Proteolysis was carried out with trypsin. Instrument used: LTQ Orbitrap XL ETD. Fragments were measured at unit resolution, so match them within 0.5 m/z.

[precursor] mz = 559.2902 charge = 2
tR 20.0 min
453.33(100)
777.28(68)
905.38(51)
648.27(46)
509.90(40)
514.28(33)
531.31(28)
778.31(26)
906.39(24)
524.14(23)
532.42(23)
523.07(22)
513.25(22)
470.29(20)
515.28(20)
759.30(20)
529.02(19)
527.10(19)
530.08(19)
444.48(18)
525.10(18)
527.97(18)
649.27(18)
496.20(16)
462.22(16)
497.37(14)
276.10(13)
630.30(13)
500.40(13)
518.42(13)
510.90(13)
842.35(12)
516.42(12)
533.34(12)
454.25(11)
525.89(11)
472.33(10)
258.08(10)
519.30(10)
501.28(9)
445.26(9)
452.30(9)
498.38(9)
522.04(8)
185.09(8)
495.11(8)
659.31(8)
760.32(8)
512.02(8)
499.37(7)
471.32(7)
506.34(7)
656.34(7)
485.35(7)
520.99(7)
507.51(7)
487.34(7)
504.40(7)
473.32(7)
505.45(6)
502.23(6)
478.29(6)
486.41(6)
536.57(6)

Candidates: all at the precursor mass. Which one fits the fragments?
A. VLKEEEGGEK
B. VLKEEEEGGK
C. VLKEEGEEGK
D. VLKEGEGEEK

The answer is D, VLKEGEGEEK.

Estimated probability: 99%
What each peak is:
| m/z | ion |
|---|---|
| 453.33 | y8^2 or b4-NH3 |
| 777.28 | y7 |
| 905.38 | y8 |
| 648.27 | y6 |
| 509.90 | y9^2 |
| 778.31 | y7 iso1 |
| 906.39 | y8 iso1 |
| 470.29 | b4 |
| 759.30 | y7-H2O |
| 649.27 | y6 iso1 |
| 462.22 | y4 |
| 276.10 | y2 |
| 630.30 | y6-H2O |
| 842.35 | b8 |
| 258.08 | y2-H2O |
| 452.30 | b4-H2O |
| 185.09 | a2 |
| 471.32 | b4 iso1 |
| 656.34 | b6 |